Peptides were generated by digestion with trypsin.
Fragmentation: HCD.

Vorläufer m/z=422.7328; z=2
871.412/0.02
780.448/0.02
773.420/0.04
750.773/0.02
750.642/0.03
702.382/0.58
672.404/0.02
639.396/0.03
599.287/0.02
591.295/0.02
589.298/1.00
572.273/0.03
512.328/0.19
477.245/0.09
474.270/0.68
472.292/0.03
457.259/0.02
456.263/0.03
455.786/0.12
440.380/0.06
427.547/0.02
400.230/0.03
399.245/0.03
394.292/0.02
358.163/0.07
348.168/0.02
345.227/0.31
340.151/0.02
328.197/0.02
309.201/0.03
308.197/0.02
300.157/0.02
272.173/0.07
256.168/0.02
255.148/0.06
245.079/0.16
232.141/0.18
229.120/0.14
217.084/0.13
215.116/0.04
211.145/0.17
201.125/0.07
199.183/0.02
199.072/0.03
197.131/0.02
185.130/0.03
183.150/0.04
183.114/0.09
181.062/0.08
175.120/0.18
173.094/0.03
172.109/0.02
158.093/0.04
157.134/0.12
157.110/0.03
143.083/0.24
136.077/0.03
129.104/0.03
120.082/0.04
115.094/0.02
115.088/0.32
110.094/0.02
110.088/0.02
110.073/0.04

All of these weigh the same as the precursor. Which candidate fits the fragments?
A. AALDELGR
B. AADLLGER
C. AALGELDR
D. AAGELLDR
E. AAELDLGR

Best fit: A

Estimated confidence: 0.99
Explained peaks: 115.088 is a2 | 143.083 is b2 | 157.110 is y1-H2O | 157.134 is internal AL-CO | 158.093 is y1-NH3 | 175.120 is y1 | 185.130 is internal AL | 201.125 is internal LD-CO | 215.116 is y2-NH3 | 217.084 is internal DE-CO | 229.120 is internal LD | 232.141 is y2 | 245.079 is internal DE | 256.168 is b3 | 300.157 is internal ALD | 328.197 is y3-NH3 | 340.151 is internal LDE-H2O | 345.227 is y3 | 358.163 is internal LDE | 456.263 is y4-H2O | 474.270 is y4 | 572.273 is y5-NH3 | 589.298 is y5 | 702.382 is y6 | 773.420 is y7